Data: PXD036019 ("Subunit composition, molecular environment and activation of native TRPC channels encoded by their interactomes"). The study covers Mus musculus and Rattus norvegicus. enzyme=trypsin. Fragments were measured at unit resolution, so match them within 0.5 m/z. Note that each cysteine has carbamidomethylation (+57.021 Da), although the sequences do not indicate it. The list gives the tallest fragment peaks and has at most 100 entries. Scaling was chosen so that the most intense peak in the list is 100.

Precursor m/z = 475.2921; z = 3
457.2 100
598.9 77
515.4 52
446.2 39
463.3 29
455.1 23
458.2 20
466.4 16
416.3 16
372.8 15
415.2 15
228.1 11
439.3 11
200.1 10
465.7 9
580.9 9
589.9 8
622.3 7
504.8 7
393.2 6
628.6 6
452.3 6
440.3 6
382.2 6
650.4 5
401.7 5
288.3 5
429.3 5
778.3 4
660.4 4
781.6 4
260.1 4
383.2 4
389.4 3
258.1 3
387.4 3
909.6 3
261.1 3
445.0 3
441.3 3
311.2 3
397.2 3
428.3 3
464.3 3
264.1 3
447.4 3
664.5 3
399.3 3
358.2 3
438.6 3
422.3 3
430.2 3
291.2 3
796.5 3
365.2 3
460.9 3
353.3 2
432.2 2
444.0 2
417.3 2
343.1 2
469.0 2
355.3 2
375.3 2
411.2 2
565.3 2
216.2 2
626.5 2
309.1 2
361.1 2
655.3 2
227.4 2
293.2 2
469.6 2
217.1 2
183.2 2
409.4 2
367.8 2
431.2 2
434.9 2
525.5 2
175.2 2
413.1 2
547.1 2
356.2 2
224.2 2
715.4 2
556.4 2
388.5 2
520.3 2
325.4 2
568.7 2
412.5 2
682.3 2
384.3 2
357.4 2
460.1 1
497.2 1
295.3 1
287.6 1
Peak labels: 200.1: a2; 228.1: b2; 358.2: y6++; 416.3: y3; 417.3: y3 isotope; 446.2: b9-H2O++; 455.1: b9++; 515.4: y4; 589.9: y11-H2O++; 598.9: y11++; 622.3: b6; 796.5: b8; 909.6: b9
Suggested sequence: NLPLALSSLVQLR (confidence 99%)
Modified residues: none
Formula: C64H114N18O18
Monoisotopic mass: 1422.8558 Da
Share of listed intensity explained: 37%
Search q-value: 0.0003
From protein: Alpha-1,3/1,6-mannosyltransferase ALG2 (Alg2, A6KJG8)
Taxon: Rattus norvegicus
Neutral mass: 1422.854 Da
Residues the ladder does not order: N1-L2, P3-L6, Q11-R13